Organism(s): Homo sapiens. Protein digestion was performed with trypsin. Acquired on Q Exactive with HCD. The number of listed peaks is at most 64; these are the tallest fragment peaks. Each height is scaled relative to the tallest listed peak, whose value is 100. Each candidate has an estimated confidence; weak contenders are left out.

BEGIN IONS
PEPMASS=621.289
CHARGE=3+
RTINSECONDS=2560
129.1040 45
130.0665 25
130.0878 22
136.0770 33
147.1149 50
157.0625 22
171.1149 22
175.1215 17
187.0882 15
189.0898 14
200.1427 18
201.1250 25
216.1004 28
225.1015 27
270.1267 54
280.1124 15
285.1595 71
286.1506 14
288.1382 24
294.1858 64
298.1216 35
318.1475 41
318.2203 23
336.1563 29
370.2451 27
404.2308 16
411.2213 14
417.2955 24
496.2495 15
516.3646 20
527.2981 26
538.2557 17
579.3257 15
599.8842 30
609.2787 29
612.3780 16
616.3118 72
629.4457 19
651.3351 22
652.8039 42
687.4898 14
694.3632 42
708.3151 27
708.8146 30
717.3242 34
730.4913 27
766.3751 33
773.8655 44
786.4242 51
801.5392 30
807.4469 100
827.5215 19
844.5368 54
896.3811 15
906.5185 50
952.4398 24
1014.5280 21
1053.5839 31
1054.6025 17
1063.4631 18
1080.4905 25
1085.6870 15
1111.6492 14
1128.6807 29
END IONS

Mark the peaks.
[(147.1149, "y(1)+"), (294.1858, "y(2)+"), (538.2557, "y(4)+"), (651.3351, "y(5)+"), (766.3751, "y(6)+"), (952.4398, "y(8)+"), (1080.4905, "y(9)+"), (609.2787, "y(10)++"), (652.8039, "y(11)++"), (717.3242, "y(12)++"), (773.8655, "y(13)++"), (129.1040, "y(1)-H2O+"), (130.0878, "y(1)-NH3+"), (1063.4631, "y(9)-NH3+"), (708.3151, "y(12)-H2O++"), (708.8146, "y(12)-NH3++"), (298.1216, "b(2)-H2O+"), (288.1382, "a(2)+")]

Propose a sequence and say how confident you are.
EWLESHQDADIEDFK
Match confidence: firm, 99%